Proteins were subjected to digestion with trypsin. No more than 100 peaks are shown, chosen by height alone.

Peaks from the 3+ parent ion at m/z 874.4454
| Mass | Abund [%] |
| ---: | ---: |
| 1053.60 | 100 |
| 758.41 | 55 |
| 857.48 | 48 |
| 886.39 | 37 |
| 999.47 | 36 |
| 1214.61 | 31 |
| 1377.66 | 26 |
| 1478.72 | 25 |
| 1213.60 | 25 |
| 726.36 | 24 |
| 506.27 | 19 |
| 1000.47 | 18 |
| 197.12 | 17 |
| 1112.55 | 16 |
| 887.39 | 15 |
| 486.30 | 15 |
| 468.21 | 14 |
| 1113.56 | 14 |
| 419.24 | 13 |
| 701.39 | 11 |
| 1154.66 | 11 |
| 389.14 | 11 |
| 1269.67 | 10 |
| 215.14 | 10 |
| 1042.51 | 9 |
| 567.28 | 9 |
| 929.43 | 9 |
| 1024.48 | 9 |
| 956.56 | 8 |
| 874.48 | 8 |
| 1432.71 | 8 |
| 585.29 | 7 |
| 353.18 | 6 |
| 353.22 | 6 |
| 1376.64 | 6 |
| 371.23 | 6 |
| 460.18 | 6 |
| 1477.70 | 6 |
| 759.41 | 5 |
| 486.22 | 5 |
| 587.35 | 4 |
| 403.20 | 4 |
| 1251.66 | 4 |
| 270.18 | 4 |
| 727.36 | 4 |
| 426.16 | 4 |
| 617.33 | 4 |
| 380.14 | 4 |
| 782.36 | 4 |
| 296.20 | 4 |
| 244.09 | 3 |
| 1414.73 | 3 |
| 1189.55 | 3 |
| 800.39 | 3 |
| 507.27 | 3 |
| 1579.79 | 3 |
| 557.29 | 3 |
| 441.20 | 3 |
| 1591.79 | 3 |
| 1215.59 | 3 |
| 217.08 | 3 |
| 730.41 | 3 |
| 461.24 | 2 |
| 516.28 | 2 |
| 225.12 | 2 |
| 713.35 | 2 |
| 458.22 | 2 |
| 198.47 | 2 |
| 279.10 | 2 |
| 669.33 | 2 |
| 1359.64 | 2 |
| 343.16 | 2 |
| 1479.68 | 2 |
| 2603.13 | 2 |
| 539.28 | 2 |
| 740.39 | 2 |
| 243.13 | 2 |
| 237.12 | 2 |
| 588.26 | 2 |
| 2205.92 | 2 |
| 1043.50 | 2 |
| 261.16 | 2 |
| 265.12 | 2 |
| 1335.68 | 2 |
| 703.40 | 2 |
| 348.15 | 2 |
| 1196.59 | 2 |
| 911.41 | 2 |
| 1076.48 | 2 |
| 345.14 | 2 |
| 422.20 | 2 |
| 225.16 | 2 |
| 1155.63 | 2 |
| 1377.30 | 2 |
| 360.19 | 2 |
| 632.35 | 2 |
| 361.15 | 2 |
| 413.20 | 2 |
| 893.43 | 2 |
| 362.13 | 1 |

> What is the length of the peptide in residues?
It contains 23 residues.

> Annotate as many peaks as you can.
486.30: y4, 587.35: y5, 701.39: y6, 758.41: y7, 857.48: y8, 956.56: y9, 1053.60: y10, 1154.66: y11, 1269.67: y12, 1432.71: y13, 1579.79: y14, 243.13: b2, 486.22: b4, 585.29: b5, 713.35: b6, 800.39: b7, 929.43: b8, 1042.51: b9, 1189.55: b10, 740.39: y7-H2O, 1251.66: y12-H2O, 1414.73: y13-H2O, 225.12: b2-H2O, 353.18: b3-H2O, 468.21: b4-H2O, 567.28: b5-H2O, 782.36: b7-H2O, 911.41: b8-H2O, 1024.48: b9-H2O, 215.14: a2, 458.22: a4, 557.29: a5, 217.08: int(SE), 244.09: int(QD), 261.16: int(LF), 279.10: int(YD), 296.20: int(PVV), 343.16: int(QDV), 345.14: int(QSE), 353.22: int(PVVG), 362.13: int(YDT-H2O), 380.14: int(YDT), 413.20: int(DTPV), 426.16: int(FYD)

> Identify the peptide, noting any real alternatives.
ELQDVQSELFYDTPVVGNTPTLR
Posterior probability: 0.99